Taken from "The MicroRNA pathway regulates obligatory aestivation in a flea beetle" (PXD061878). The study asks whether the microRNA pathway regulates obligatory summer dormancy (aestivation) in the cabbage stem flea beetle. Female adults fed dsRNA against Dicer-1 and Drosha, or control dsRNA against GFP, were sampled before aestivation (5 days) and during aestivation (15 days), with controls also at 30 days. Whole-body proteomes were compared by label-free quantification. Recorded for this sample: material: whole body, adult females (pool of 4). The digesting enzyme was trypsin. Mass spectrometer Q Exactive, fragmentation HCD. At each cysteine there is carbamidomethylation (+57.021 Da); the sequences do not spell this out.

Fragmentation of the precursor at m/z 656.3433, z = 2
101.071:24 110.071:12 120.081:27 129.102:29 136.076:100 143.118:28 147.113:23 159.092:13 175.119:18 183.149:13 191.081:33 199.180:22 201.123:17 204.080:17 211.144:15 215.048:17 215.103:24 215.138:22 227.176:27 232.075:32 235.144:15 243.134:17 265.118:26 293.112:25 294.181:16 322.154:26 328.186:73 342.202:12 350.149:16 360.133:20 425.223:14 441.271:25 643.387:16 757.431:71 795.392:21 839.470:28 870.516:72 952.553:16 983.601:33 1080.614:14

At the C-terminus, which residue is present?
Lysine, written K.

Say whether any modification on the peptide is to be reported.
No.

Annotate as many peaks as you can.
147.113 [y(1) +K]; 294.181 [y(2) +F]; 425.223 [y(3) +M]; 839.470 [y(7)]; 952.553 [y(8) +I]; 1080.614 [y(9) +Q]; 232.075 [b(2) +AC]; 360.133 [b(3) +Q]; 129.102 [y(1)-H2O]; 204.080 [a(2)]; 101.071 [imm(Q)]; 120.081 [imm(F)]

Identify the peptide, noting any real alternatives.
ACQISTLLMFK (very high)

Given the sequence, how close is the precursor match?
Using the theoretical m/z of 656.3436, one obtains an error of -0.5 ppm.

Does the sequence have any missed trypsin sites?
Zero.

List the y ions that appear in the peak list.
y1, y2, y3, y7, y8 and y9.